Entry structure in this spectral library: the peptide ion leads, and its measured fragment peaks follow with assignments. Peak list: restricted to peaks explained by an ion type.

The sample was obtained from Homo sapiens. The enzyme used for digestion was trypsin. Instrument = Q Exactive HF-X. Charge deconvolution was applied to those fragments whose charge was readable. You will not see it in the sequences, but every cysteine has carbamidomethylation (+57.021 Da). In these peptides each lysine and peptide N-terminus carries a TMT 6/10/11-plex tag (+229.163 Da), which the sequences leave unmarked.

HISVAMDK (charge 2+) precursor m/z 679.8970
mz:110.071 int:39 = imm H
mz:230.170 int:100 = cleaved tag
mz:339.234 int:12 = a1
mz:367.229 int:44 = b1
mz:376.276 int:47 = y1
mz:480.314 int:13 = b2
mz:491.303 int:7 = y2
mz:567.345 int:11 = b3
mz:693.381 int:15 = y4
mz:879.481 int:24 = y6
mz:992.563 int:9 = y7
Certainty: 0.99